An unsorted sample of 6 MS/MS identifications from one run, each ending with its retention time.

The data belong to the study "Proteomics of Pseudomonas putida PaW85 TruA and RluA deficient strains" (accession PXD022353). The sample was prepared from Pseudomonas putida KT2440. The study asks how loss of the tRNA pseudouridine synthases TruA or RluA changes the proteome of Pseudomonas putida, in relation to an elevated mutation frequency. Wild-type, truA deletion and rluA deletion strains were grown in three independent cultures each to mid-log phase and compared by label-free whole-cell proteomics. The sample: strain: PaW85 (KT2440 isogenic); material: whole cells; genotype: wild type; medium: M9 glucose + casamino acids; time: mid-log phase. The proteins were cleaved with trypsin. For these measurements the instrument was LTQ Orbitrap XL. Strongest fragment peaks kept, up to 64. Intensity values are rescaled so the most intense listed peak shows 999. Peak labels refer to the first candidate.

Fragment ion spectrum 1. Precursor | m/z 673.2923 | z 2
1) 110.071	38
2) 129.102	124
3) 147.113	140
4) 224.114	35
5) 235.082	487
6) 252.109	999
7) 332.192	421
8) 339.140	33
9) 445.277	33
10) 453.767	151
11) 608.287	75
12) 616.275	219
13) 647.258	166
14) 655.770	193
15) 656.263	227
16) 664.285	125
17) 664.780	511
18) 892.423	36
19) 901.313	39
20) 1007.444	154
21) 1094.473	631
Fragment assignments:
| m/z | ion |
|---|---|
| 147.113 | y1 |
| 332.192 | y3 |
| 445.277 | y4 |
| 892.423 | y8 |
| 1007.444 | y9 |
| 1094.473 | y10 |
| 616.275 | y11 2+ |
| 252.109 | b2 |
| 339.140 | b3 |
| 901.313 | b8 |
| 129.102 | y1-H2O |
| 235.082 | b2-NH3 |
| 224.114 | a2 |
| 664.285 | prec-H2O 2+ |
| 664.780 | prec-NH3 2+ |
| 110.071 | imm. H |
Best match: NHSDSEC(+57.02)AIGQK 0.99
RT: 30.4 min

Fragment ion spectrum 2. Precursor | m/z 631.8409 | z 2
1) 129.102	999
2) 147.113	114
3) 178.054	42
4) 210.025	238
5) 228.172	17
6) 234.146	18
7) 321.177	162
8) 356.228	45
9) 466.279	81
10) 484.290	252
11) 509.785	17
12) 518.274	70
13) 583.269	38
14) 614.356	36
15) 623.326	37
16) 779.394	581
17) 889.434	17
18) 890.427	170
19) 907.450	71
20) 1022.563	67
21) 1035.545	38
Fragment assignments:
| m/z | ion |
|---|---|
| 147.113 | y1 |
| 234.146 | y2 |
| 321.177 | y3 |
| 583.269 | y5 |
| 779.394 | y7 |
| 907.450 | y8 |
| 1035.545 | y9 |
| 518.274 | y9 2+ |
| 356.228 | b4 |
| 484.290 | b5 |
| 129.102 | y1-H2O |
| 889.434 | y8-H2O |
| 890.427 | y8-NH3 |
| 466.279 | b5-H2O |
| 623.326 | prec-NH3 2+ |
| 228.172 | int. VK |
Best match: AGVKQPVFDSSK 0.99
RT: 56.0 min

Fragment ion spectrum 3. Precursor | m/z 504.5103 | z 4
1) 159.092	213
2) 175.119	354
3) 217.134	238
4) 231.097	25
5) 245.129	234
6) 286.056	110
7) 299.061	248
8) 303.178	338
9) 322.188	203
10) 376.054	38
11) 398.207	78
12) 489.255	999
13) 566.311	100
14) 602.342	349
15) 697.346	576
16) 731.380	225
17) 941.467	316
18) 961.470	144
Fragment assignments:
| m/z | ion |
|---|---|
| 175.119 | y1 |
| 303.178 | y2 |
| 489.255 | y3 |
| 245.129 | y3 2+ |
| 602.342 | y4 |
| 731.380 | y5 |
| 961.470 | y7 |
| 322.188 | b3 |
| 566.311 | b5 |
| 697.346 | b6 |
| 941.467 | b8 |
| 231.097 | int. TE |
| 159.092 | imm. W |
Best match: LAHPFMPFITEEIWQR 0.99
RT: 222.5 min

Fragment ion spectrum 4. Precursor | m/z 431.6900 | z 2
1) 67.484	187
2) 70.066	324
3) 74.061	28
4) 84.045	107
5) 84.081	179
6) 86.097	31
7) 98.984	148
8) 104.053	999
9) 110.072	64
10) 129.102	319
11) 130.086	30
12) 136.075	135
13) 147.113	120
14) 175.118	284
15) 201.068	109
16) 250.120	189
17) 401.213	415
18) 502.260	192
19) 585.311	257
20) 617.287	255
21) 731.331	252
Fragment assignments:
| m/z | ion |
|---|---|
| 175.118 | y1 |
| 401.213 | y3 |
| 502.260 | y4 |
| 617.287 | y5 |
| 731.331 | y6 |
| 70.066 | imm. P |
| 74.061 | imm. T |
| 84.045 | imm. E-H2O |
| 104.053 | imm. M |
Best match: MNDTPER 0.99
RT: 30.3 min

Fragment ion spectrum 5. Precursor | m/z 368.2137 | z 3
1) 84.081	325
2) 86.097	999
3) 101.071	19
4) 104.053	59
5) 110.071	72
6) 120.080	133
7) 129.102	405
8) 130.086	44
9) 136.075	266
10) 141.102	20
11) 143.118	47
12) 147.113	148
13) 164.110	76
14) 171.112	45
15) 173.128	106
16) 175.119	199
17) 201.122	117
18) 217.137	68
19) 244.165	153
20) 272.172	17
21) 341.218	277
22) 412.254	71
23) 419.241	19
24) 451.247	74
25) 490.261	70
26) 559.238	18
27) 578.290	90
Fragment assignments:
| m/z | ion |
|---|---|
| 147.113 | y1 |
| 244.165 | y2 |
| 341.218 | y3 |
| 171.112 | y3 2+ |
| 412.254 | y4 |
| 578.290 | b5 |
| 129.102 | y1-H2O |
| 130.086 | y1-NH3 |
| 84.081 | imm. K-NH3 |
| 86.097 | imm. L/I |
| 101.071 | imm. Q |
| 136.075 | imm. Y |
Best match: KAQSYLAPPK 0.99
RT: 53.1 min

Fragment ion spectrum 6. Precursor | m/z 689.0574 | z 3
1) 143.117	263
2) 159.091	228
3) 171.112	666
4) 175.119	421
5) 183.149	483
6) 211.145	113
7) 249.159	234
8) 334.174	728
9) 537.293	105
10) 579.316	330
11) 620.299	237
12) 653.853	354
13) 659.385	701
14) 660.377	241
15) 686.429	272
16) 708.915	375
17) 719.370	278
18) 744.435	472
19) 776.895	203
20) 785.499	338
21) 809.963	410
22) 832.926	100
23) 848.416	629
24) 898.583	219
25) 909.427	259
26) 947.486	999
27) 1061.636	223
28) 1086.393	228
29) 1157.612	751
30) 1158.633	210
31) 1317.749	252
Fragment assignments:
| m/z | ion |
|---|---|
| 686.429 | y6 |
| 785.499 | y7 |
| 898.583 | y8 |
| 1061.636 | y9 |
| 1317.749 | y13 |
| 659.385 | y13 2+ |
| 708.915 | y14 2+ |
| 744.435 | y15 2+ |
| 809.963 | y16 2+ |
| 171.112 | b2 |
| 334.174 | b3 |
| 143.117 | a2 |
Best match: AVYLMAVGGAAYLVAQAIRK 0.99
Apparently also in the isolation window: FGVEVDYVPLVDLTGWEK (3+), giving y5 620.299, y7 848.416, b8 909.427, y8 947.486, y10 1157.612
RT: 250.9 min